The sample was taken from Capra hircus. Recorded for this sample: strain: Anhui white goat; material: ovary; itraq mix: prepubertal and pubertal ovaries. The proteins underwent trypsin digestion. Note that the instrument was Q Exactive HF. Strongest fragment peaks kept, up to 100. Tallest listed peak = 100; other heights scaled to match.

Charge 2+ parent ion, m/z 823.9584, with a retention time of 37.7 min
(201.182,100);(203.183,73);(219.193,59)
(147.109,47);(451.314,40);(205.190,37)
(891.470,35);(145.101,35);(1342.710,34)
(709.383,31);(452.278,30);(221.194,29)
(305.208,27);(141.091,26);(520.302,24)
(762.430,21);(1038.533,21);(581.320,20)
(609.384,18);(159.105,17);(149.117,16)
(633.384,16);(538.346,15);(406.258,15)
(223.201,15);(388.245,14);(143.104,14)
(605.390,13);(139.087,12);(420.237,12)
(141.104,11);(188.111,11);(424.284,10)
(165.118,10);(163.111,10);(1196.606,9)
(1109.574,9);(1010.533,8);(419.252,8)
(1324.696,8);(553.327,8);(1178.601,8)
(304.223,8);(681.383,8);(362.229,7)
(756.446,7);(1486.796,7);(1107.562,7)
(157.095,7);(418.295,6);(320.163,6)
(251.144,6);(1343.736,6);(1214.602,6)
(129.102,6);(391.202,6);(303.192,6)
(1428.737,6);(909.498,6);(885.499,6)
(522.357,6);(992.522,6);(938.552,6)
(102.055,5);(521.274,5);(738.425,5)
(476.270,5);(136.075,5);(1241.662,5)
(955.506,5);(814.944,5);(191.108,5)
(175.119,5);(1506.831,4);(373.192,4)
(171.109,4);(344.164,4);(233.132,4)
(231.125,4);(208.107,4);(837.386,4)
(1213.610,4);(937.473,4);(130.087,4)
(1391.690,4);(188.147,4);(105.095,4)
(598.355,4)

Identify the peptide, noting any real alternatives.
  [+304.2054]-TNLEEFASK[+304.2054] [99%]

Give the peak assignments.
451.314 -> y1, 538.346 -> y2, 609.384 -> y3, 756.446 -> y4, 885.499 -> y5, 1241.662 -> y8, 406.258 -> b1, 520.302 -> b2, 633.384 -> b3, 762.430 -> b4, 891.470 -> b5, 1038.533 -> b6, 1109.574 -> b7, 1196.606 -> b8, 1178.601 -> b8-H2O, 605.390 -> a3, 814.944 -> prec-H2O^2+, 102.055 -> immonium E

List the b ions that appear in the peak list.
b1, b2, b3, b4, b5, b6, b7 and b8.

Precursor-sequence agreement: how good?
Theoretical m/z = 823.9641, thus error = -6.9 ppm.

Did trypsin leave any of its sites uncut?
No missed cleavages.

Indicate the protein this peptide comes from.
Vacuolar-sorting protein SNF8 (A0A8C2SI39), residues 113 to 121 (not unique: other genes encoding it, 3).